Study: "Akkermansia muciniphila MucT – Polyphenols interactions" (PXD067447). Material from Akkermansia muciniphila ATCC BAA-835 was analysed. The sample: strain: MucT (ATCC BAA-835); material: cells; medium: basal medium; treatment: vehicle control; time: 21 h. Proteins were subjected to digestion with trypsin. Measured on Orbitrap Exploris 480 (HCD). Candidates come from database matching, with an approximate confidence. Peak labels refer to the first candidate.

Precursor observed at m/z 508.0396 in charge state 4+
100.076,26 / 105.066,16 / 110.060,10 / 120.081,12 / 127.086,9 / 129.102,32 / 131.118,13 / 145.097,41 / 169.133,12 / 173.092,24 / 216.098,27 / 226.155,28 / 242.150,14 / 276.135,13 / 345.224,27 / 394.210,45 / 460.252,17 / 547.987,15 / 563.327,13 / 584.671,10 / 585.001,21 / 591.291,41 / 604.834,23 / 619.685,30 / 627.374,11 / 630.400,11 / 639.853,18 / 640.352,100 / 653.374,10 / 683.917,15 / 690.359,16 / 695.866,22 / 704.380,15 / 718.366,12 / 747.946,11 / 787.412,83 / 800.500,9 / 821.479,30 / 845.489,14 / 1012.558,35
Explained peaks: y3 (345.224); y4 (460.252); y5 (591.291); y6 (690.359); y7 (787.412); y7++ (394.210); y9 (1012.558); y10++ (563.327); y11++ (627.374); y12++ (683.917); y13++ (747.946); y14++ (821.479); y14+++ (547.987); y16+++ (619.685); y17+++ (653.374); b2 (173.092); a2 (145.097); int SQ (216.098); int PK (226.155); int QI (242.150); int QF (276.135); F immonium (120.081)
Likeliest peptide: ATSQFQIKLPKPVMDIGR
Conf.: very strong
Other candidates: none
Modified residues: none | Calculated monoisotopic mass: 2028.1190 Da | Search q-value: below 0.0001 | From protein: Capsular exopolysaccharide family (Amuc_1413, B2UKW3) | Protein positions: 53-70 | Species: Akkermansia muciniphila | Neutral mass: 2028.129 Da | Stretches of unproven order: S3-Q4, P10-K11, I16-R18